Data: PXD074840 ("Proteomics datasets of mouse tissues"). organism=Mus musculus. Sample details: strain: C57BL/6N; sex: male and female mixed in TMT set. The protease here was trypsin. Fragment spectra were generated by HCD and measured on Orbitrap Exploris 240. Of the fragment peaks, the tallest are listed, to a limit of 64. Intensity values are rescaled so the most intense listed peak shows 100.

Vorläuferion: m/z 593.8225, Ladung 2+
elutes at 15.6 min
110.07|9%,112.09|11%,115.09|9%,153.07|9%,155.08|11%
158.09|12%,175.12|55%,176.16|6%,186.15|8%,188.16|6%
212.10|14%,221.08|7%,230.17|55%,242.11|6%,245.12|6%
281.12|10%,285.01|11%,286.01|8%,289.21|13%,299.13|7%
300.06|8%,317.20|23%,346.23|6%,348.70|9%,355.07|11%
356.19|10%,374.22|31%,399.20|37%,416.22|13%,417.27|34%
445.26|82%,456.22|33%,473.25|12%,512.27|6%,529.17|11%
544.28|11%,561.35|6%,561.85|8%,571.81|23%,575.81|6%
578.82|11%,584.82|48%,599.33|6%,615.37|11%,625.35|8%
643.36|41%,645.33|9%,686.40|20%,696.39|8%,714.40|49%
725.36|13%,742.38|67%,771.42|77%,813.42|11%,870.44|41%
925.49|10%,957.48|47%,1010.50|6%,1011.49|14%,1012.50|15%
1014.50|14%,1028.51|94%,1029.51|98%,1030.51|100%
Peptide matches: {"[TMT6plex]-SGAPTAGPGSR": 0.99}
Molecular formula: C46[13C]4H84N15[15N]O17
Precursor mass error: -0.0 ppm
Matched intensity: 60%
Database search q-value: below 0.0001
Protein match: T-complex protein 1 subunit delta (Cct4, P80315)
Residues: 9-19
Organism: Mus musculus
Observed mass: 1185.630 Da
Fragment matches:
- 445.26: b3
- 771.42: b7
- 742.38: y8
- 230.17: tag ion
- 175.12: y1
- 714.40: b6
- 584.82: precursor-H2O++
- 870.44: y10
- 643.36: b5
- 399.20: y4-NH3
- 417.27: a3
- 456.22: y5-NH3
- 374.22: b2
- 317.20: b1
- 686.40: a6
- 212.10: int(GPG)
- 289.21: a1
- 725.36: y8-NH3
- 416.22: y4
- 473.25: y5
- 158.09: y1-NH3
- 544.28: y6
- 155.08: int(GP)
- 112.09: R-NH3 immonium
- 813.42: y9
- 615.37: a5
- 925.49: b9
- 645.33: y7
- 625.35: b5-H2O
- 696.39: b6-H2O
- 299.13: int(GPGS)
- 245.12: y2-NH3
- 242.11: int(PGS)
- 346.23: a2